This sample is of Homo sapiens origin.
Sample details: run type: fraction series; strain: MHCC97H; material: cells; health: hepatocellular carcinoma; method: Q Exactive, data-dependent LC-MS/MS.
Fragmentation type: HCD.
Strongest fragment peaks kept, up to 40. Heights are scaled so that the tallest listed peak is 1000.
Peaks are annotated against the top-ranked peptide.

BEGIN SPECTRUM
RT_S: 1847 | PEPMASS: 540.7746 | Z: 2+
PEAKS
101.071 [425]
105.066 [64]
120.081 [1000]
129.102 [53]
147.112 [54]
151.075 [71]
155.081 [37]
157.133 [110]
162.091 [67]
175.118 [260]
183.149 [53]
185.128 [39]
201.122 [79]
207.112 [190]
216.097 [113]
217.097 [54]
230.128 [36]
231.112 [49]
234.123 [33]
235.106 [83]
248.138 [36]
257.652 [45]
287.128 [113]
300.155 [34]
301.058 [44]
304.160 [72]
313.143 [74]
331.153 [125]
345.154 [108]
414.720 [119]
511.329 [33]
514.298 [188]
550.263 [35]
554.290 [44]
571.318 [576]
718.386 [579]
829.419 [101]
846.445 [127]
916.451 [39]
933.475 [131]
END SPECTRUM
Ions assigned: 175.118 (y1); 304.160 (y2); 514.298 (y4); 257.652 (y4 2+); 571.318 (y5); 718.386 (y6); 846.445 (y7); 933.475 (y8); 235.106 (b2); 554.290 (y5-NH3); 829.419 (y7-NH3); 414.720 (y7-H2O 2+); 916.451 (y8-NH3); 217.097 (b2-H2O); 345.154 (b3-H2O); 207.112 (a2); 155.081 (internal-GP); 216.097 (internal-SQ); 101.071 (imm(Q)); 120.081 (imm(F))
Possible identities:
  FSQFGPIER (prob. 0.99)
PTMs: none; Intensity explained: 78%; Backbone bonds with an ion: 7 of 8; Organism: Homo sapiens; Neutral mass: 1079.535 Da